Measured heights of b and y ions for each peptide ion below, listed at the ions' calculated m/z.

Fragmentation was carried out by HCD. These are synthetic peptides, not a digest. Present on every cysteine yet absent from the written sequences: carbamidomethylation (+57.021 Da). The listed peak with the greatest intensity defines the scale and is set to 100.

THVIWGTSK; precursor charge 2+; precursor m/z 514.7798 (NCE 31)
MZ:147.113 relInt:15 assignment:y1
MZ:234.145 relInt:12 assignment:y2
MZ:239.114 relInt:100 assignment:b2
MZ:335.193 relInt:5 assignment:y3
MZ:338.182 relInt:44 assignment:b3
MZ:392.214 relInt:16 assignment:y4
MZ:398.211 relInt:1 assignment:b7 2+
MZ:451.266 relInt:9 assignment:b4
MZ:464.256 relInt:42 assignment:y8 2+
MZ:578.293 relInt:33 assignment:y5
MZ:637.346 relInt:3 assignment:b5
MZ:691.377 relInt:52 assignment:y6
MZ:694.367 relInt:3 assignment:b6
MZ:790.446 relInt:92 assignment:y7
MZ:795.415 relInt:3 assignment:b7

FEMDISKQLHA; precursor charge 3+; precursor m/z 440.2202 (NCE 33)
MZ:227.114 relInt:82 assignment:y2
MZ:277.118 relInt:44 assignment:b2
MZ:340.198 relInt:19 assignment:y3
MZ:342.195 relInt:9 assignment:y6 2+
MZ:398.737 relInt:20 assignment:y7 2+
MZ:456.251 relInt:26 assignment:y8 2+
MZ:468.257 relInt:25 assignment:y4
MZ:521.771 relInt:41 assignment:y9 2+
MZ:586.292 relInt:11 assignment:y10 2+
MZ:596.352 relInt:29 assignment:y5
MZ:683.383 relInt:100 assignment:y6
MZ:796.468 relInt:20 assignment:y7
MZ:911.495 relInt:52 assignment:y8

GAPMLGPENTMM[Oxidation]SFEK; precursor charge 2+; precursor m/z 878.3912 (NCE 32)
MZ:129.066 relInt:1 assignment:b2
MZ:147.113 relInt:9 assignment:y1
MZ:226.119 relInt:45 assignment:b3
MZ:276.155 relInt:6 assignment:y2
MZ:357.159 relInt:21 assignment:b4
MZ:423.224 relInt:6 assignment:y3
MZ:470.243 relInt:17 assignment:b5
MZ:510.256 relInt:12 assignment:y4
MZ:527.265 relInt:11 assignment:b6
MZ:615.263 relInt:21 assignment:y10 2+
MZ:643.773 relInt:9 assignment:y11 2+
MZ:657.291 relInt:15 assignment:y5
MZ:700.315 relInt:13 assignment:y12 2+
MZ:765.836 relInt:3 assignment:y13 2+
MZ:788.332 relInt:11 assignment:y6
MZ:814.362 relInt:32 assignment:y14 2+
MZ:889.379 relInt:15 assignment:y7
MZ:1003.422 relInt:15 assignment:y8
MZ:1132.465 relInt:5 assignment:y9
MZ:1229.518 relInt:58 assignment:y10
MZ:1286.539 relInt:100 assignment:y11
MZ:1399.623 relInt:30 assignment:y12
MZ:1530.664 relInt:6 assignment:y13

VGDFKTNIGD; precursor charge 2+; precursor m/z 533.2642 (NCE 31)
MZ:134.045 relInt:42 assignment:y1
MZ:157.097 relInt:46 assignment:b2
MZ:191.066 relInt:100 assignment:y2
MZ:272.124 relInt:39 assignment:b3
MZ:304.150 relInt:11 assignment:y3
MZ:381.693 relInt:9 assignment:b7 2+
MZ:418.193 relInt:2 assignment:y4
MZ:419.193 relInt:8 assignment:b4
MZ:438.235 relInt:2 assignment:b8 2+
MZ:466.745 relInt:4 assignment:b9 2+
MZ:519.241 relInt:7 assignment:y5
MZ:547.287 relInt:6 assignment:b5
MZ:647.336 relInt:23 assignment:y6
MZ:648.335 relInt:9 assignment:b6
MZ:762.378 relInt:69 assignment:b7
MZ:794.404 relInt:33 assignment:y7
MZ:875.462 relInt:46 assignment:b8
MZ:909.431 relInt:40 assignment:y8
MZ:932.484 relInt:13 assignment:b9
MZ:966.453 relInt:93 assignment:y9

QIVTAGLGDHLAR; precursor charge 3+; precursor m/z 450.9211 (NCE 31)
MZ:175.119 relInt:14 assignment:y1
MZ:242.150 relInt:11 assignment:b2
MZ:246.156 relInt:19 assignment:y2
MZ:248.653 relInt:22 assignment:y4 2+
MZ:306.167 relInt:7 assignment:y5 2+
MZ:334.677 relInt:32 assignment:y6 2+
MZ:341.218 relInt:2 assignment:b3
MZ:359.240 relInt:23 assignment:y3
MZ:391.219 relInt:24 assignment:y7 2+
MZ:419.730 relInt:70 assignment:y8 2+
MZ:455.249 relInt:57 assignment:y9 2+
MZ:496.299 relInt:57 assignment:y4
MZ:496.762 relInt:8 assignment:b10 2+
MZ:505.773 relInt:42 assignment:y10 2+
MZ:553.304 relInt:6 assignment:b11 2+
MZ:555.307 relInt:15 assignment:y11 2+
MZ:611.326 relInt:16 assignment:y5
MZ:668.347 relInt:100 assignment:y6
MZ:781.432 relInt:14 assignment:y7
MZ:838.453 relInt:62 assignment:y8
MZ:909.490 relInt:36 assignment:y9
MZ:1010.538 relInt:12 assignment:y10

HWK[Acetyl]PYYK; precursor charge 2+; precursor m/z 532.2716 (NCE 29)
MZ:147.113 relInt:49 assignment:y1
MZ:296.156 relInt:60 assignment:b4 2+
MZ:310.176 relInt:46 assignment:y2
MZ:324.146 relInt:57 assignment:b2
MZ:377.687 relInt:5 assignment:b5 2+
MZ:463.742 relInt:11 assignment:y6 2+
MZ:473.239 relInt:8 assignment:y3
MZ:494.251 relInt:78 assignment:b3
MZ:570.292 relInt:100 assignment:y4
MZ:591.304 relInt:7 assignment:b4
MZ:740.398 relInt:75 assignment:y5
MZ:754.367 relInt:67 assignment:b5
MZ:917.430 relInt:31 assignment:b6
MZ:926.477 relInt:90 assignment:y6

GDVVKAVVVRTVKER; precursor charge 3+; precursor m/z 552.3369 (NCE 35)
MZ:173.056 relInt:4 assignment:b2
MZ:175.119 relInt:14 assignment:y1
MZ:272.124 relInt:29 assignment:b3
MZ:371.193 relInt:2 assignment:b4
MZ:444.275 relInt:2 assignment:y7 2+
MZ:493.809 relInt:5 assignment:y8 2+
MZ:543.343 relInt:15 assignment:y9 2+
MZ:578.862 relInt:73 assignment:y10 2+
MZ:632.373 relInt:3 assignment:y5
MZ:642.909 relInt:100 assignment:y11 2+
MZ:692.443 relInt:48 assignment:y12 2+
MZ:741.978 relInt:6 assignment:y13 2+

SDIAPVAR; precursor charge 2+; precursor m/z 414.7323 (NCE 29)
MZ:175.119 relInt:6 assignment:y1
MZ:203.066 relInt:17 assignment:b2
MZ:221.642 relInt:21 assignment:y4 2+
MZ:246.156 relInt:2 assignment:y2
MZ:257.161 relInt:1 assignment:y5 2+
MZ:316.150 relInt:23 assignment:b3
MZ:345.224 relInt:3 assignment:y3
MZ:387.187 relInt:3 assignment:b4
MZ:442.277 relInt:100 assignment:y4
MZ:513.314 relInt:71 assignment:y5
MZ:626.398 relInt:30 assignment:y6
MZ:741.425 relInt:3 assignment:y7

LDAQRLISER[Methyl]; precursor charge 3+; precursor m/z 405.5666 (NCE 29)
MZ:189.135 relInt:8 assignment:y1
MZ:229.118 relInt:6 assignment:b2
MZ:292.661 relInt:1 assignment:b5 2+
MZ:394.243 relInt:2 assignment:y6 2+
MZ:405.209 relInt:12 assignment:y3
MZ:458.272 relInt:5 assignment:y7 2+
MZ:493.791 relInt:69 assignment:y8 2+
MZ:518.293 relInt:5 assignment:y4
MZ:551.304 relInt:100 assignment:y9 2+
MZ:584.315 relInt:2 assignment:b5
MZ:631.377 relInt:5 assignment:y5
MZ:697.399 relInt:2 assignment:b6

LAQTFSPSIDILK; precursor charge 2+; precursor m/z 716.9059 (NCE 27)
MZ:147.113 relInt:11 assignment:y1
MZ:185.128 relInt:34 assignment:b2
MZ:260.197 relInt:14 assignment:y2
MZ:313.187 relInt:45 assignment:b3
MZ:373.281 relInt:9 assignment:y3
MZ:393.242 relInt:14 assignment:y7 2+
MZ:414.235 relInt:26 assignment:b4
MZ:436.758 relInt:6 assignment:y8 2+
MZ:488.308 relInt:15 assignment:y4
MZ:510.292 relInt:1 assignment:y9 2+
MZ:561.303 relInt:12 assignment:b5
MZ:601.392 relInt:4 assignment:y5
MZ:624.845 relInt:16 assignment:y11 2+
MZ:648.335 relInt:7 assignment:b6
MZ:660.364 relInt:2 assignment:y12 2+
MZ:688.424 relInt:6 assignment:y6
MZ:785.477 relInt:94 assignment:y7
MZ:872.509 relInt:100 assignment:y8
MZ:1019.577 relInt:60 assignment:y9
MZ:1120.625 relInt:64 assignment:y10
MZ:1248.683 relInt:5 assignment:y11
MZ:1319.721 relInt:2 assignment:y12

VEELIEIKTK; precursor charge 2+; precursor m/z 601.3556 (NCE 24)
MZ:147.113 relInt:9 assignment:y1
MZ:229.118 relInt:88 assignment:b2
MZ:248.160 relInt:18 assignment:y2
MZ:358.161 relInt:54 assignment:b3
MZ:376.255 relInt:17 assignment:y3
MZ:471.245 relInt:36 assignment:b4
MZ:487.300 relInt:43 assignment:y8 2+
MZ:489.340 relInt:23 assignment:y4
MZ:551.821 relInt:43 assignment:y9 2+
MZ:584.329 relInt:12 assignment:b5
MZ:618.382 relInt:63 assignment:y5
MZ:713.372 relInt:13 assignment:b6
MZ:731.466 relInt:68 assignment:y6
MZ:826.456 relInt:6 assignment:b7
MZ:844.550 relInt:48 assignment:y7
MZ:973.593 relInt:100 assignment:y8
MZ:1055.598 relInt:5 assignment:b9
MZ:1102.635 relInt:11 assignment:y9